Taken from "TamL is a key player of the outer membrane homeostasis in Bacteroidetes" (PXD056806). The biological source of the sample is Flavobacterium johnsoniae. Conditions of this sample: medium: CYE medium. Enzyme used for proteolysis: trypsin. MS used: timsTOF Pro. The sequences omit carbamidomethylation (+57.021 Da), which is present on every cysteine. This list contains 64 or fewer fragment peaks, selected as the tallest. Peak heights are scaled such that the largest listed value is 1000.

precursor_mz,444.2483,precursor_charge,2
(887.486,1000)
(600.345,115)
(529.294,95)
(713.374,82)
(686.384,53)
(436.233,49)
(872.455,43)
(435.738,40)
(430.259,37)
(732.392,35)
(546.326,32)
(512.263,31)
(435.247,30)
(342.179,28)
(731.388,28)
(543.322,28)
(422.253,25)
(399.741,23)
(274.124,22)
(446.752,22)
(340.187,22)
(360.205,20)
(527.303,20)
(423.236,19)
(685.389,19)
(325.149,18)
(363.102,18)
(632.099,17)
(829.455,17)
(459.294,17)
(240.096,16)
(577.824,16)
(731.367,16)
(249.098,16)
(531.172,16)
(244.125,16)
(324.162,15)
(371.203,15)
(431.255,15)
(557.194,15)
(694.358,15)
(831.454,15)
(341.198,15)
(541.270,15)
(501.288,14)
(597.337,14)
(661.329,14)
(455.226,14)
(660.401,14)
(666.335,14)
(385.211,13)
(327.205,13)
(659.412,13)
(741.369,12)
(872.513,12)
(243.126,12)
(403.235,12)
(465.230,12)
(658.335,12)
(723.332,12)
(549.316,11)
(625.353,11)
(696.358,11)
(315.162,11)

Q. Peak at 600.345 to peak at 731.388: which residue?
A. The gap equals 131.043 and corresponds to methionine (M), which has a residue mass of 131.040.

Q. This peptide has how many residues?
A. It has 8 residues.

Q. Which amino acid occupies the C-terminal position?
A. Arginine, written R.

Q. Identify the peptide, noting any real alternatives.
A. RMGIAPSR
Estimated confidence: near certain

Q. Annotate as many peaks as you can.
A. y5 (543.322) | y6 +G (600.345) | y7 +M (731.388) | b5 (529.294) | b7 +PS (713.374) | y3-18 (341.198) | y3-17 (342.179) | b5-17 (512.263) | b7-17 (696.358) | prec-18(2+) (435.247) | prec-17(2+) (435.738) | prec (887.486)

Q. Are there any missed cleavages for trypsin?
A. No cut occurred after R1, so the count is 1.

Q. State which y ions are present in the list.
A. y5, y6 and y7.

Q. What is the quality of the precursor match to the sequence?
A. Theory gives m/z 444.2476; the error is then +1.5 ppm.

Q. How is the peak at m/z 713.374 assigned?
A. The annotation at m/z 713.374 is b7, which stands for the first 7 residues (RMGIAPS), charge 1+.